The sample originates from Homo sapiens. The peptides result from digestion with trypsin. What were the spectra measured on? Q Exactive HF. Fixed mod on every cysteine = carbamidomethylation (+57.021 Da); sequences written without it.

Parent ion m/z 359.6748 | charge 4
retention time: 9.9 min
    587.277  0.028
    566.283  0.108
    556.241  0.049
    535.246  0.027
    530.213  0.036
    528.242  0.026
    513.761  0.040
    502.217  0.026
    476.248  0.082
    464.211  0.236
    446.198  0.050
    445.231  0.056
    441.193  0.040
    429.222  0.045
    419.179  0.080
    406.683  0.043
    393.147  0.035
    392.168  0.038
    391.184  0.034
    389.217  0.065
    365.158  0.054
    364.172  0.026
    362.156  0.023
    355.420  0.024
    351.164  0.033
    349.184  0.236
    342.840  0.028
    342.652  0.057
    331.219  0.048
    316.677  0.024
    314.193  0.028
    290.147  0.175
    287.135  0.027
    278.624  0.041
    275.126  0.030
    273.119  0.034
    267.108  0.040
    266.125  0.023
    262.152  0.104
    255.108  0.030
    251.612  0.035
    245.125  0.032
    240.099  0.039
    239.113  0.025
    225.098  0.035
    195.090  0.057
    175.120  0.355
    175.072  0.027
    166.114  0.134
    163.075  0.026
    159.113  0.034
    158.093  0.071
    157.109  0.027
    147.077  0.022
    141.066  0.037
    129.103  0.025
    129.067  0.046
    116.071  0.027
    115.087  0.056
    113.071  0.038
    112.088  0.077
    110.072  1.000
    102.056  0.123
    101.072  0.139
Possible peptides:
- RQGSHHEQSVDR	99%
Modifications: none
Chemical formula: C56H90N24O21
Calculated mass: 1434.6712 Da
Explained intensity: 55%
Bond coverage: 6 of 11
Neutral mass: 1434.670 Da
Termini: one end was not made by the enzyme
Fragment annotation:
| m/z | ion |
|---|---|
| 101.072 | immonium Q |
| 102.056 | immonium E |
| 110.072 | immonium H |
| 112.088 | immonium R-NH3 |
| 157.109 | y1-H2O |
| 158.093 | y1-NH3 |
| 175.120 | y1 |
| 225.098 | int SH |
| 239.113 | int HE-CO |
| 267.108 | int HE |
| 273.119 | y2-NH3 |
| 275.126 | int HH |
| 290.147 | y2 |
| 314.193 | a3 |
| 355.420 | prec-NH3⁴⁺ |
| 362.156 | int SHH |
| 389.217 | y3 |
| 419.179 | int GSHH |
| 429.222 | b4 |
| 476.248 | y4 |
| 566.283 | b5 |
| 587.277 | y5-NH3 |